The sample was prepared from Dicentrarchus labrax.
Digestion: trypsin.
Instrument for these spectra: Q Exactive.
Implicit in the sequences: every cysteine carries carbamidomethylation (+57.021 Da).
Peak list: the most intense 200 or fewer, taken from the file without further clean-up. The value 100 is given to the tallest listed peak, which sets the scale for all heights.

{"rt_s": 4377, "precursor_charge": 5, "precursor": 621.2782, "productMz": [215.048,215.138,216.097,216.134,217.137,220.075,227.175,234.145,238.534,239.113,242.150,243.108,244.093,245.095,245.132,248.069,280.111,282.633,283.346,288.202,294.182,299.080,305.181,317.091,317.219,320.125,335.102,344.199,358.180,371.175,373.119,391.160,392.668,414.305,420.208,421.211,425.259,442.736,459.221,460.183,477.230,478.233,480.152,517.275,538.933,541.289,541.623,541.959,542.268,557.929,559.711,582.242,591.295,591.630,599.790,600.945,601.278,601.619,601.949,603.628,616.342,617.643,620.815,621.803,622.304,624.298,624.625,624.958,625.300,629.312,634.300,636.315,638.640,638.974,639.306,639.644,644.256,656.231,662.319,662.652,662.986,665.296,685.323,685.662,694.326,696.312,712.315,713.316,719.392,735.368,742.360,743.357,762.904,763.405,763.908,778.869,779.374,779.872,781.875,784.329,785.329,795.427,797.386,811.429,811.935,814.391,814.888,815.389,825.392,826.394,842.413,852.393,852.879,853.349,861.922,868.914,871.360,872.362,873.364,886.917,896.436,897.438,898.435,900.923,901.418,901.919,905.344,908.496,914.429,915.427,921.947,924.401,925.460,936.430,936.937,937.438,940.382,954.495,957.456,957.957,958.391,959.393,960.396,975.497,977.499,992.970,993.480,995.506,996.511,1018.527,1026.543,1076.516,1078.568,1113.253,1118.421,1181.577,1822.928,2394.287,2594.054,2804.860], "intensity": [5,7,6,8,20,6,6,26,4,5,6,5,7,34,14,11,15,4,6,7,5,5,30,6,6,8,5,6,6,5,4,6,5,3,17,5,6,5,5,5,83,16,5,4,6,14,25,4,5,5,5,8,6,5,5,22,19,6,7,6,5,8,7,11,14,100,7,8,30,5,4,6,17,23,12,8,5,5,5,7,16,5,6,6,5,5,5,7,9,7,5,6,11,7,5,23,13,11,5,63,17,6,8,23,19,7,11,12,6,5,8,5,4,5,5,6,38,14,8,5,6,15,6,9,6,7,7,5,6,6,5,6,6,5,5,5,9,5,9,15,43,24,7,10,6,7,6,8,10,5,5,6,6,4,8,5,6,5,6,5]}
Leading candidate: LPM[Oxidation]PNLRDELHHSGWNACSSCFGDASK
Certainty: 90%
Elemental formula: C130H196N40O43S3
Calculated monoisotopic mass: 3101.3542 Da
Precursor mass error: +0.1 ppm
Explained intensity: 49%
Protein match: Methanethiol oxidase (selenbp1, A0A8C4DN00)
Taxon: Dicentrarchus labrax
Order not fixed by the main ion series: L1-M3, P4-H12, S13-N16, S26-K27
Ions assigned: y2-H2O (216.134); internal CS-CO (220.075); y2 (234.145); internal GDA (244.093); internal PM[Oxidation] (245.095); internal CS (248.069); b3-CH4SO (294.182); y3 (305.181); internal CSS-H2O (317.091); internal FGD (320.125); internal CSS (335.102); b3 (358.180); internal FGDA (391.160); y7(2+) (392.668); y4 (420.208); y4 isotope (421.211); y5-H2O (459.221); y5 (477.230); y5 isotope (478.233); internal CFGD (480.152); y10(2+) (559.711); y6 (624.298); y6 isotope (625.300); b16(3+) (638.640); b16(3+) isotope (638.974); b16(3+) 2nd isotope (639.306); b16(3+) 3rd isotope (639.644); b17(3+) (662.319); b17(3+) isotope (662.652); b17(3+) 2nd isotope (662.986); b12(2+) (735.368); y7 (784.329); y7 isotope (785.329); y8-H2O (853.349); y8 (871.360); y8 isotope (872.362); y8 2nd isotope (873.364); y9-H2O (940.382); b16(2+) (957.456); b16(2+) isotope (957.957); y9 (958.391); y9 isotope (959.393); y9 2nd isotope (960.396); b17(2+) (992.970); b17(2+) isotope (993.480); b9-CH4SO (1018.527); y10 (1118.421)